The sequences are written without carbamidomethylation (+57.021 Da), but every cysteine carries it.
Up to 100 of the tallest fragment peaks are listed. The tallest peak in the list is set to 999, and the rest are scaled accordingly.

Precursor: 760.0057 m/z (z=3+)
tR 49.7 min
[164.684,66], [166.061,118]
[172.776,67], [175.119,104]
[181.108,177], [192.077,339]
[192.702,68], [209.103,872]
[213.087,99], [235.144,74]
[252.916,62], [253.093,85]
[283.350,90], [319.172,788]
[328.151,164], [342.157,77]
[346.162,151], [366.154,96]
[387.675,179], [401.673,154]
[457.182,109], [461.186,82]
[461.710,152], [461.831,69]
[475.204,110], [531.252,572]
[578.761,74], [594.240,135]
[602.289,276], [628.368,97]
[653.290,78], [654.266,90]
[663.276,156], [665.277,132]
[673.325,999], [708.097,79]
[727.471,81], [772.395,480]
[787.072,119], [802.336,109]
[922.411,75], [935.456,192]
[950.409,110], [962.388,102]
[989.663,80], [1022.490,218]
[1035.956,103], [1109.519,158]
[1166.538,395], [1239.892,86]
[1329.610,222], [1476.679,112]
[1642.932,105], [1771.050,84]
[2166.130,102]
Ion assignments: 175.12 = y1, 181.11 = a2, 209.10 = b2, 213.09 = internal PD, 253.09 = internal HD, 319.17 = y3, 328.15 = b3-18, 342.16 = internal FGH, 346.16 = b3, 401.67 = b7^2, 457.18 = internal HDFG, 461.19 = b4, 475.20 = b8^2, 531.25 = y5, 602.29 = y6, 663.28 = b12-18^2, 665.28 = b6, 673.33 = y7, 772.40 = y8, 802.34 = b7, 935.46 = y9, 1022.49 = y10, 1109.52 = y11, 1166.54 = y12, 1329.61 = y13, 1476.68 = y14
Call: AHHDFGHFYGSSYVAAPDGSR
Match probability: 99%
PTMs: none; Molecular formula: C102H136N30O31; Calculated monoisotopic mass: 2276.9988 Da; Backbone bonds with an ion: 16 of 20; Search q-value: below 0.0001; Organism: Dicentrarchus labrax; Measured neutral mass: 2276.995 Da; Order taken from the database: A1-H2, F5-G6, P17-D18, G19-S20

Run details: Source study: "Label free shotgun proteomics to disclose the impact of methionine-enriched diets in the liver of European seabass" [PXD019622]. Taxon: Dicentrarchus labrax. Sample details: material: liver; time: 85 days of feeding. Digest: trypsin. Instrument for these spectra: Q Exactive.